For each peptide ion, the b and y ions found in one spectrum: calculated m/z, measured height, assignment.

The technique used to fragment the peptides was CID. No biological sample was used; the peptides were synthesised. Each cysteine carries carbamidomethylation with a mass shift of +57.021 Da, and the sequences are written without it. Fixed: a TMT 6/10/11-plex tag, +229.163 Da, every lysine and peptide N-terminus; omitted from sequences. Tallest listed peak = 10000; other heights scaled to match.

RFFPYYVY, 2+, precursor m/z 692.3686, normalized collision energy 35
Peak: 281.1496 / 500 "y2"
Peak: 386.2713 / 300 "b1"
Peak: 389.2341 / 500 "b4 2+"
Peak: 444.2129 / 200 "y3"
Peak: 470.7657 / 3000 "b5 2+"
Peak: 533.3397 / 300 "b2"
Peak: 552.2974 / 9800 "b6 2+"
Peak: 601.8316 / 10000 "b7 2+"
Peak: 680.4081 / 1100 "b3"
Peak: 704.3290 / 300 "y5"
Peak: 851.3974 / 200 "y6"
Peak: 940.5242 / 1600 "b5"
Peak: 1103.5875 / 3401 "b6"
Peak: 1202.6560 / 600 "b7"

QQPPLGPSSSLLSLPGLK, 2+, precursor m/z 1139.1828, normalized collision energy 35
Peak: 376.2757 / 1666 "y1"
Peak: 486.2874 / 3333 "b2"
Peak: 643.4340 / 10000 "y4"
Peak: 756.5181 / 833 "y5"
Peak: 793.4769 / 1666 "b5"
Peak: 843.5501 / 1666 "y6"
Peak: 850.4984 / 1666 "b6"
Peak: 896.5427 / 7500 "y16 2+"
Peak: 956.6342 / 833 "y7"
Peak: 1121.6152 / 833 "b9"
Peak: 1434.8154 / 1666 "b12"
Peak: 1484.8885 / 1666 "y13"
Peak: 1521.8474 / 1666 "b13"
Peak: 1634.9315 / 4167 "b14"
Peak: 1792.0781 / 4167 "y16"
Peak: 1902.0897 / 1666 "b17"

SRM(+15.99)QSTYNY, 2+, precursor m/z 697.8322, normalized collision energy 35
Peak: 296.1241 / 759 "y2"
Peak: 317.2022 / 380 "b1"
Peak: 374.7023 / 380 "b4 2+"
Peak: 418.2183 / 380 "b5 2+"
Peak: 459.1874 / 759 "y3"
Peak: 468.7422 / 1646 "b6 2+"
Peak: 473.3033 / 886 "b2"
Peak: 539.7347 / 633 "y8 2+"
Peak: 550.2738 / 2532 "b7 2+"
Peak: 560.2351 / 506 "y4"
Peak: 607.2953 / 10000 "b8 2+"
Peak: 620.3387 / 1013 "b3"
Peak: 647.2672 / 759 "y5"
Peak: 748.3973 / 253 "b4"
Peak: 775.3257 / 253 "y6"
Peak: 835.4294 / 380 "b5"
Peak: 922.3611 / 380 "y7"
Peak: 936.4771 / 380 "b6"
Peak: 1078.4623 / 253 "y8"
Peak: 1099.5404 / 1013 "b7"
Peak: 1213.5833 / 127 "b8"

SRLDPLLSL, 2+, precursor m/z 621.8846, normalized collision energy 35
Peak: 219.1339 / 400 "y2"
Peak: 332.2180 / 300 "y3"
Peak: 351.2108 / 7100 "b4 2+"
Peak: 399.7372 / 100 "b5 2+"
Peak: 456.2792 / 1400 "b6 2+"
Peak: 473.3033 / 200 "b2"
Peak: 512.8213 / 4199 "b7 2+"
Peak: 542.3548 / 5000 "y5"
Peak: 556.3373 / 2900 "b8 2+"
Peak: 586.3874 / 100 "b3"
Peak: 701.4144 / 10000 "b4"
Peak: 911.5512 / 800 "b6"
Peak: 1024.6353 / 1000 "b7"

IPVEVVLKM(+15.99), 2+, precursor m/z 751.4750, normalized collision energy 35
Peak: 343.2543 / 6001 "b1"
Peak: 440.3070 / 100 "b2"
Peak: 523.3112 / 500 "y2"
Peak: 539.3754 / 300 "b3"
Peak: 580.3516 / 400 "y8 2+"
Peak: 636.3952 / 700 "y3"
Peak: 668.4180 / 4199 "b4"
Peak: 735.4636 / 500 "y4"
Peak: 767.4865 / 400 "b5"
Peak: 834.5320 / 600 "y5"
Peak: 866.5549 / 700 "b6"
Peak: 963.5746 / 400 "y6"
Peak: 979.6389 / 600 "b7"
Peak: 1159.6958 / 10000 "y8"

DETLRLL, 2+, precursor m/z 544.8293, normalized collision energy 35
Peak: 245.1860 / 400 "y2"
Peak: 345.1971 / 2500 "b1"
Peak: 401.2871 / 500 "y3"
Peak: 422.7399 / 10000 "b5 2+"
Peak: 474.2397 / 2200 "b2"
Peak: 479.2820 / 2700 "b6 2+"
Peak: 514.3712 / 800 "y4"
Peak: 575.2874 / 2000 "b3"
Peak: 615.4188 / 2100 "y5"
Peak: 688.3715 / 1500 "b4"
Peak: 744.4614 / 2600 "y6"
Peak: 844.4726 / 200 "b5"

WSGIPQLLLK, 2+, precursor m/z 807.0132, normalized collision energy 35
Peak: 376.2757 / 1200 "y1"
Peak: 416.2495 / 800 "b1"
Peak: 489.3598 / 1200 "y2"
Peak: 503.2816 / 600 "b2"
Peak: 560.3030 / 2300 "b3"
Peak: 602.4438 / 900 "y3"
Peak: 673.3871 / 7202 "b4"
Peak: 715.5280 / 500 "y4"
Peak: 843.5865 / 200 "y5"
Peak: 898.4984 / 500 "b6"
Peak: 940.6393 / 10000 "y6"
Peak: 1011.5825 / 800 "b7"
Peak: 1053.7234 / 300 "y7"
Peak: 1110.7448 / 800 "y8"
Peak: 1124.6665 / 900 "b8"
Peak: 1197.7769 / 1600 "y9"
Peak: 1237.7506 / 1000 "b9"

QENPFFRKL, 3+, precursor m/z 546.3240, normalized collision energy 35
Peak: 323.2341 / 286 "y3 2+"
Peak: 358.2288 / 1428 "b1"
Peak: 396.7683 / 428 "y4 2+"
Peak: 487.2714 / 4429 "b2"
Peak: 489.3598 / 9287 "y2"
Peak: 518.8289 / 2000 "y6 2+"
Peak: 574.8062 / 1571 "b7 2+"
Peak: 575.8503 / 10000 "y7 2+"
Peak: 601.3143 / 6143 "b3"
Peak: 640.3716 / 2142 "y8 2+"
Peak: 645.4609 / 428 "y3"
Peak: 753.4351 / 143 "b8 2+"
Peak: 792.5293 / 143 "y4"
Peak: 845.4355 / 1285 "b5"
Peak: 992.5039 / 286 "b6"

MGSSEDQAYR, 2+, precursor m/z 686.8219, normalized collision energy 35
Peak: 338.1823 / 200 "y2"
Peak: 361.2107 / 700 "b1"
Peak: 409.2194 / 400 "y3"
Peak: 418.2321 / 500 "b2"
Peak: 505.2642 / 600 "b3"
Peak: 506.7202 / 100 "y9 2+"
Peak: 537.2780 / 8599 "y4"
Peak: 592.2962 / 600 "b4"
Peak: 652.3049 / 1500 "y5"
Peak: 721.3388 / 1801 "b5"
Peak: 781.3475 / 200 "y6"
Peak: 836.3657 / 10000 "b6"
Peak: 868.3795 / 400 "y7"
Peak: 955.4116 / 500 "y8"
Peak: 964.4243 / 1000 "b7"
Peak: 1012.4330 / 2100 "y9"
Peak: 1035.4614 / 1899 "b8"
Peak: 1198.5248 / 1100 "b9"